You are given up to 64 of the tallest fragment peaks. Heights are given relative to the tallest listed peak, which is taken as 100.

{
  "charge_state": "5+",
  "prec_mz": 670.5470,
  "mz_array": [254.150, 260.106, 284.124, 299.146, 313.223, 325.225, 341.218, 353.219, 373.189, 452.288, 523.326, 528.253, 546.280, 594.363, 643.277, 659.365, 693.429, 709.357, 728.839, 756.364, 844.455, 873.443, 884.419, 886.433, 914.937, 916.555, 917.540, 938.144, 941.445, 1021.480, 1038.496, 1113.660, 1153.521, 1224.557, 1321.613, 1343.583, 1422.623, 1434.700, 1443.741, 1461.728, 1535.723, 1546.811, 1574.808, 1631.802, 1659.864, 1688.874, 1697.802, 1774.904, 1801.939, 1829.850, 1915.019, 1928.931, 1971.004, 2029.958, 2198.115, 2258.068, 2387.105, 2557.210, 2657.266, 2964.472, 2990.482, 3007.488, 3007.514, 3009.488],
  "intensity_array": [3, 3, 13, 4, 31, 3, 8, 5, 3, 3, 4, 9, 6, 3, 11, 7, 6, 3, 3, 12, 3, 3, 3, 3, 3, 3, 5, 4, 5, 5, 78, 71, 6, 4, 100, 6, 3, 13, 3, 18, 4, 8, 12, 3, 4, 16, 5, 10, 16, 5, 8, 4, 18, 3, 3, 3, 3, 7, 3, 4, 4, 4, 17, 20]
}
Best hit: unknown
Measured neutral mass: 3347.699 Da

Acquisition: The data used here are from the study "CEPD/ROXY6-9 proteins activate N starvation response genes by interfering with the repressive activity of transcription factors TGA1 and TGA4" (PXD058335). The sample was obtained from Arabidopsis thaliana. Recorded for this sample: strain: Col-0; material: root; treatment: biotin 150 µM, 1 h; extract: streptavidin pull-down of biotinylated proteins. The protease used was trypsin. The mass spectrometer was Q Exactive HF. Where isotope peaks gave a fragment's charge, it was converted to its singly charged m/z.